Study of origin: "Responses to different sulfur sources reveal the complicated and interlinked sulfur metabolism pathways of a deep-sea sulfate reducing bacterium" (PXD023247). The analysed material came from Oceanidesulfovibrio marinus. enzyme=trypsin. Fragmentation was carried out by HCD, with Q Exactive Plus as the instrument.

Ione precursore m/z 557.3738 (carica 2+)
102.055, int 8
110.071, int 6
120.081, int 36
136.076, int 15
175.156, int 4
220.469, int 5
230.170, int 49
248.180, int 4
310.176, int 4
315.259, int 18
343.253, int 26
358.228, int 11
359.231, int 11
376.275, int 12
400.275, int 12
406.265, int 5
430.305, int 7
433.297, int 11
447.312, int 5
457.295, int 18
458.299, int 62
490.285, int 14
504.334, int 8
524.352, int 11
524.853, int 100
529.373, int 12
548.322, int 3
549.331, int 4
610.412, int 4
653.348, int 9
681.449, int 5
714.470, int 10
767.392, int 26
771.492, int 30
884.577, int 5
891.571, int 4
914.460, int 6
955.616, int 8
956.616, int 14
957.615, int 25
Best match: [+229.1629]-LGLAPGK[+229.1629] (0.60); [+229.1629]-LGLPAGK[+229.1629] (0.30)
The order of two neighbouring residues is in doubt.
Precursor neutral mass: 1112.733 Da
Fragment assignments under the best match:
tag ion 230.17
y6 771.49
b1 343.25
a1 315.26
b2 400.28
y1 376.28
y2 433.30
y5 714.47
b5 681.45